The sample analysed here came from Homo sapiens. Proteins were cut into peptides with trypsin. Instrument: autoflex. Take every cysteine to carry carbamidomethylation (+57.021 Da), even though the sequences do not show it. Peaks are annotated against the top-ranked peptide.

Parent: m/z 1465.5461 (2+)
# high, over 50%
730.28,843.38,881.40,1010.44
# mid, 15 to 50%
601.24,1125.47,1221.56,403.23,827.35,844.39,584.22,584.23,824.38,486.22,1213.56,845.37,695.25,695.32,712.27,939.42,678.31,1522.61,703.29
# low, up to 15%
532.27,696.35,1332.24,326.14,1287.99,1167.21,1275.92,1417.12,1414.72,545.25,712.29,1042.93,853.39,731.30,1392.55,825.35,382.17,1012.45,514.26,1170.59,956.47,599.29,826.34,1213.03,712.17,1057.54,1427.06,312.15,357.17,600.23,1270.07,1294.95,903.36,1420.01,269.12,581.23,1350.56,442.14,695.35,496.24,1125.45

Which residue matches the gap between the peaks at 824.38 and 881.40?
Between the peaks lies a gap of 57.02, matching glycine (G), for which the residue mass is 57.02.

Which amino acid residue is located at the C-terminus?
Arginine, R.

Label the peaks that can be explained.
357.17 internal-ELN
403.23 y3
486.22 internal-ELNE
514.26 y4-H2O
532.27 y4
584.22 b5-NH3
601.24 b5
678.31 y5-NH3
695.35 y5
712.29 b6-H2O
730.28 b6
824.38 y6
825.35 b7-H2O
826.34 b7-NH3
843.38 b7
881.40 y7
939.42 b8-NH3
956.47 b8
1010.44 y8
1125.47 y9
1213.56 b10

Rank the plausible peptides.
DELNEELIQEES(+79.97)S(+79.97)EDEGEYEEVR
Certainty: almost certain